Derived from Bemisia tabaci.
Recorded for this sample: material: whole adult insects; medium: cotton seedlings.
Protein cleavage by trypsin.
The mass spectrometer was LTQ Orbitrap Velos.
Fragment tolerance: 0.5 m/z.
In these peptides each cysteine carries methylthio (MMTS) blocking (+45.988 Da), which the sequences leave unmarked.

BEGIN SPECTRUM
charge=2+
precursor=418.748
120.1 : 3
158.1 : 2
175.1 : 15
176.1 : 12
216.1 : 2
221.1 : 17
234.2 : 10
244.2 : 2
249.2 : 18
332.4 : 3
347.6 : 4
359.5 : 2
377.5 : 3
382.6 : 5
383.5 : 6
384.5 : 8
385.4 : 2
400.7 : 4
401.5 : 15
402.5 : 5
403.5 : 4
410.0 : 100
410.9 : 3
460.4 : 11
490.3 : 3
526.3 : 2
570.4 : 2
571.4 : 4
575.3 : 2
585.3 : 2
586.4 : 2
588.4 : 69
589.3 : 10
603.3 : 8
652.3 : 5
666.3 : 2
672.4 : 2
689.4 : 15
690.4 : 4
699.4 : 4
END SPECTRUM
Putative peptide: FTQLLSK
P(correct): 0.99
Molecular formula: C39H65N9O11
Theoretical neutral mass: 835.4804 Da
Cleavages seen: 5 of 6
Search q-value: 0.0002
Protein: Mitochondrial import inner membrane translocase subunit (BEMITA_LOCUS13743, A0A9P0AP41)
Location: 90-96
Measured neutral mass: 835.481 Da
Fragment matches:
mz,ion
410.0,precursor-H2O++
588.4,y_5+
249.2,b_2+
221.1,a_2+
689.4,y_6+
460.4,y_4+
234.2,y_2+
589.3,y_5+ isotope
603.3,b_5+
571.4,y_5-NH3+
490.3,b_4+
570.4,y_5-H2O+